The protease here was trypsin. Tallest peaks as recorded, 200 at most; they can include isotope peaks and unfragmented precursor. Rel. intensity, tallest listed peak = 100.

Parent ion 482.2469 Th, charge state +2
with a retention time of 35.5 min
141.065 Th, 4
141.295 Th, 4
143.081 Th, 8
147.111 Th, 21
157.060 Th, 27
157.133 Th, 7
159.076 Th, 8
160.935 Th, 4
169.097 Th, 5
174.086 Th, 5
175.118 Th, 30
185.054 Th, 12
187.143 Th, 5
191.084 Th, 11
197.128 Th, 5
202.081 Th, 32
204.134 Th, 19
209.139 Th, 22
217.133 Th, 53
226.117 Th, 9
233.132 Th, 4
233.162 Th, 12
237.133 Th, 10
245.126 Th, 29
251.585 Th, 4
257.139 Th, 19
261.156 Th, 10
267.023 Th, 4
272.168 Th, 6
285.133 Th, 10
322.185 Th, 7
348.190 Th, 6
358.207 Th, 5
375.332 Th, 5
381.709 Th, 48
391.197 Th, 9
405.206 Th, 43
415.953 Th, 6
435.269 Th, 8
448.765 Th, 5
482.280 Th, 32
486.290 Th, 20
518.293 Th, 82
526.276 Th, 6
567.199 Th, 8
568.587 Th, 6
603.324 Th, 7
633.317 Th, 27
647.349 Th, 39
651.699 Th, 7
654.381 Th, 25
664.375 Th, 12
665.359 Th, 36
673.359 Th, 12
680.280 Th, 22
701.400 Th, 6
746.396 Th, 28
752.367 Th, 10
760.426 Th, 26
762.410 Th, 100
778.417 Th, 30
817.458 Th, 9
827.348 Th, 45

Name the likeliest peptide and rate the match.
SNPFLGSNK, very high, 99%

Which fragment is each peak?
147.11 (y1); 174.09 (a2); 185.05 (b2-NH3); 202.08 (b2); 261.16 (y2); 348.19 (y3); 381.71 (y7++); 405.21 (y4); 518.29 (y5); 647.35 (y6-H2O); 665.36 (y6); 762.41 (y7)

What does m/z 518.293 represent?
m/z 518.293 represents y5, namely the last 5 residues (LGSNK), charge 1+.

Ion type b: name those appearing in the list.
b2.

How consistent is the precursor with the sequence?
The calculated value is m/z 482.2483, and the resulting error is -3.0 ppm.